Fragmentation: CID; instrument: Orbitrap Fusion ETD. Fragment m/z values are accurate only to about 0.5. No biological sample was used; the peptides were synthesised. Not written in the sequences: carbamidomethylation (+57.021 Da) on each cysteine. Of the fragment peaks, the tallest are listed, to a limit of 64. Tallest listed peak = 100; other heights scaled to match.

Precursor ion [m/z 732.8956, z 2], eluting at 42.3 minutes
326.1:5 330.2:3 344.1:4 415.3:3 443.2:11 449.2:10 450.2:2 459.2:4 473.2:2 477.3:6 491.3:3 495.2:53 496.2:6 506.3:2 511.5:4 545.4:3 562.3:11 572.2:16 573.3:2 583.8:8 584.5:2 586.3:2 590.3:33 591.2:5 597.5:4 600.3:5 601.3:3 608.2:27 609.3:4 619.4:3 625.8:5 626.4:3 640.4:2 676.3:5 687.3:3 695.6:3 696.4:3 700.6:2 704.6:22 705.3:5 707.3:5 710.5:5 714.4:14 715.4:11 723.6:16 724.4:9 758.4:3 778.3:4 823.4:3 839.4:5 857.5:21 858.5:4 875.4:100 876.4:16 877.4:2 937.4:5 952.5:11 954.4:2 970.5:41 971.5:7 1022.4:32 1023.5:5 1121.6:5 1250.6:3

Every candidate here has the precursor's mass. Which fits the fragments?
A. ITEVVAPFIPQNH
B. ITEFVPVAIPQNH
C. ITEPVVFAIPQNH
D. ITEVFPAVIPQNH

Candidate D, ITEVFPAVIPQNH.

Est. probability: 99%
Annotation:
- b(3)-H2O, 326.1
- b(3), 344.1
- a(4), 415.3
- b(4), 443.2
- y(4)-H2O, 477.3
- y(4), 495.2
- y(4) 13C, 496.2
- a(5), 562.3
- b(5)-H2O, 572.2
- b(5)-H2O 13C, 573.3
- b(5), 590.3
- b(5) 13C, 591.2
- y(5), 608.2
- y(5) 13C, 609.3
- y(11)^2+, 625.8
- y(12)^2+, 676.3
- b(6), 687.3
- y(6), 707.3
- precursor-H2O^2+, 723.6
- b(7), 758.4
- y(7), 778.3
- b(8)-H2O, 839.4
- b(8), 857.5
- y(8), 875.4
- y(8) 13C, 876.4
- b(9)-H2O, 952.5
- b(9), 970.5
- b(9) 13C, 971.5
- y(9), 1022.4
- y(9) 13C, 1023.5
- y(10), 1121.6
- y(11), 1250.6